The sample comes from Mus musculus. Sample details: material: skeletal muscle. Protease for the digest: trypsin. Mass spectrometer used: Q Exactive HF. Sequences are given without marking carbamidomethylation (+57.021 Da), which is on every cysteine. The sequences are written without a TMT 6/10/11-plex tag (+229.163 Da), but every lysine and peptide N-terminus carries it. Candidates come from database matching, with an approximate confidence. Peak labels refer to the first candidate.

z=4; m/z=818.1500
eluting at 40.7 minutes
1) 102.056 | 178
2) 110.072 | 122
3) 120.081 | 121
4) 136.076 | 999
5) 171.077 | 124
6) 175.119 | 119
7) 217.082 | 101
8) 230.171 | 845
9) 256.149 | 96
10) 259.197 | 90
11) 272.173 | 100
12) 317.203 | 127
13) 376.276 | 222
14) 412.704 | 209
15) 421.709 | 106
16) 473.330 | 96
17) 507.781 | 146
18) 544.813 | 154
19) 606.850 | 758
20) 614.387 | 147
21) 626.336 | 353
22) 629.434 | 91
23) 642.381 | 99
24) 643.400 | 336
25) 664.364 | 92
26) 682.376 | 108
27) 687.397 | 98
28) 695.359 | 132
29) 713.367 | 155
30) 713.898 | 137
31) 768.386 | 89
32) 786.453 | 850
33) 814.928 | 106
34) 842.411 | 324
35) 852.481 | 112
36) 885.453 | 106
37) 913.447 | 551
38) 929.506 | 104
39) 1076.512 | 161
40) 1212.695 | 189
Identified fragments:
mz,ion
175.119,y1
272.173,y2
629.434,y3
1212.695,y9
606.850,y9++
664.364,y10++
713.898,y11++
814.928,y13++
317.203,b1
626.336,b4
713.367,b5
842.411,b6
913.447,b7
1076.512,b8
695.359,b5-H2O
885.453,a7
217.082,internal SE
102.056,E immonium
136.076,Y immonium
230.171,whole tag
Top hit: SPPDSEAYYGETDSDVDGPATQEKPR - 90%
Chemical formula: C134[13C]8H215N33[15N]2O53
Calculated mass: 3268.5414 Da
Precursor mass error: +9.0 ppm
Explained intensity: 62%
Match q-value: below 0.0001
From protein: Synaptopodin 2-like protein (Synpo2l, Q8BWB1)
Position in protein: 127-152
Precursor neutral mass: 3268.571 Da
Order not fixed by the main ion series: P2-D4, Y9-D13, S14-D15, G18-E23